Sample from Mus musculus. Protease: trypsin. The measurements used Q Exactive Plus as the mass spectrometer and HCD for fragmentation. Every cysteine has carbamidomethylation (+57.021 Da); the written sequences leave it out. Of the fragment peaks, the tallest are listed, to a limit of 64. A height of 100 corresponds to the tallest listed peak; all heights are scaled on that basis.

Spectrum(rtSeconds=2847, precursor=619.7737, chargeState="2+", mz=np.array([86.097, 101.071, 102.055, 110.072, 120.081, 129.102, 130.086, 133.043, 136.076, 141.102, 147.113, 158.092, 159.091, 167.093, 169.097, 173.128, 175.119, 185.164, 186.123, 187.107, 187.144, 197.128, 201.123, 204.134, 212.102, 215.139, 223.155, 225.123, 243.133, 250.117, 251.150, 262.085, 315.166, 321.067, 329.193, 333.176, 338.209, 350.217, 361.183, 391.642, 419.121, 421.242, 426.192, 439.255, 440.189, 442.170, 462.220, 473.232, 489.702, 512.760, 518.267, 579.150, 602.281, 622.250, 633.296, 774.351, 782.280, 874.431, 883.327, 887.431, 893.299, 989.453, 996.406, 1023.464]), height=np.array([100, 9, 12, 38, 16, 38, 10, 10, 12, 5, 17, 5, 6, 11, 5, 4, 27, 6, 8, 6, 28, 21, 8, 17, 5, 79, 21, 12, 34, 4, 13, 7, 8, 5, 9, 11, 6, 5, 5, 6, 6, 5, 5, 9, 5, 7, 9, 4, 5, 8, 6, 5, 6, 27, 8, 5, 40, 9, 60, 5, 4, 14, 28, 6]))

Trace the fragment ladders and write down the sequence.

The precursor's neutral mass is 1237.533 Da, given m/z 619.7737 and charge 2+.

For the y series, read from the C-terminus and start from water plus a proton (19.018):
y1 147.113: +128.095 = K
y2 204.134: +57.021 = G
y3 333.176: +129.042 = E
y4 462.220: +129.044 = E
y5 622.250: +160.030 = C(+57.02)
y6 782.280: +160.030 = C(+57.02)
y7 883.327: +101.047 = T
y8 996.406: +113.079 = L/I
What remains between the final y ion and the whole peptide (MH+)? 242.13 = a gap consistent with E + L/I, or K + N

Result: [gap 242.13]LTCCEEGK, incomplete where a mass is shown. L = Leu or Ile.

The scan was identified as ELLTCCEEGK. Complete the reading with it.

EL weighs 242.127, for the gap of 242.13.
Its calculated mass is 1237.532 Da, and the precursor gives 1237.533.

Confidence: 99%
Annotated peaks: imm. L/I = 86.097, a1 = 102.055, y1-H2O = 129.102, y1-NH3 = 130.086, imm. C(cam) = 133.043, y1 = 147.113, y2-H2O = 186.123, y2-NH3 = 187.107, y2 = 204.134, a2 = 215.139, b2-H2O = 225.123, b2 = 243.133, internal TC = 262.085, y3-H2O = 315.166, internal CC = 321.067, y3 = 333.176, b3-H2O = 338.209, y6 2+ = 391.642, internal CEE = 419.121, b4-H2O = 439.255, y7 2+ = 442.170, y4 = 462.220, y8-H2O 2+ = 489.702, internal CCEE = 579.150, y5 = 622.250, y6 = 782.280, y7 = 883.327, y8 = 996.406